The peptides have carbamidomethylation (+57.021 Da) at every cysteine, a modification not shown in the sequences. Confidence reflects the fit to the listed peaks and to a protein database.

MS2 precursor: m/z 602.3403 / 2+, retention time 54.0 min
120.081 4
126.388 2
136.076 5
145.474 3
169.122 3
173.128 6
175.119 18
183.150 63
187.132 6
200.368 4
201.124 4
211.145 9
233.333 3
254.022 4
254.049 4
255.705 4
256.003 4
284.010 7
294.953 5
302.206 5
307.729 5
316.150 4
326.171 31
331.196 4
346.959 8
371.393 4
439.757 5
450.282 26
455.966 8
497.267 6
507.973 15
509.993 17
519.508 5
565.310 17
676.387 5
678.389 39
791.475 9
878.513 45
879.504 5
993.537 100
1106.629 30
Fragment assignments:
993.54 → y8+
183.15 → a2+
878.51 → y7+
678.39 → y5+
326.17 → b3+
1106.63 → y9+
450.28 → y3+
175.12 → y1+
565.31 → y4+
211.15 → b2+
791.48 → y6+
497.27 → y8++
173.13 → internal SL-CO
439.76 → y7++
120.08 → Imm-F
316.15 → internal LDS
201.12 → internal SL
Candidate sequences:
1. PLDSLIDFKR - 99%
Mods: none; Protein match: Gasdermin-A (GSDMA, Q96QA5); Protein positions: 23-32; Measured neutral mass: 1202.666 Da

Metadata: The sample is from Homo sapiens. Ion dissociation was performed by HCD.